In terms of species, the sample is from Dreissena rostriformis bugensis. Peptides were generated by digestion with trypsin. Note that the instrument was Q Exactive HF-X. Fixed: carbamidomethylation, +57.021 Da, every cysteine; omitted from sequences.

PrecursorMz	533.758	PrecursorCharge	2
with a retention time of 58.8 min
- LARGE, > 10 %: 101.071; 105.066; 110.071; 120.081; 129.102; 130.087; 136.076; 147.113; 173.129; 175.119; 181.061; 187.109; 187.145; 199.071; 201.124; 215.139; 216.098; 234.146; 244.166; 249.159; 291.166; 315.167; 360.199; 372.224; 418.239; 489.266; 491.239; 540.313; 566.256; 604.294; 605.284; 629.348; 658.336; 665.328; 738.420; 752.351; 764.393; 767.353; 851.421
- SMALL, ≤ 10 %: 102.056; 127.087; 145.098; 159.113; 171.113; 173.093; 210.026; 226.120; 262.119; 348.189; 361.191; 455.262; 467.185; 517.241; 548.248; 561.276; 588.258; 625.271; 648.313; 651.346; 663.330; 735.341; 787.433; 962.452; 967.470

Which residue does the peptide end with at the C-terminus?
Arginine, i.e. R.

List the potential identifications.
  SQVFNMGQR, very strong

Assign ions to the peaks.
* 175.12 = y1
* 360.20 = y3
* 491.24 = y4
* 605.28 = y5
* 752.35 = y6
* 851.42 = y7
* 216.10 = b2
* 315.17 = b3
* 588.26 = y5-NH3
* 962.45 = y8-NH3
* 199.07 = b2-NH3
* 101.07 = Q immonium
* 120.08 = F immonium

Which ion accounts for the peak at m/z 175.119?
Peak at m/z 175.119, assigned y1: the last residue (R), charge 1+.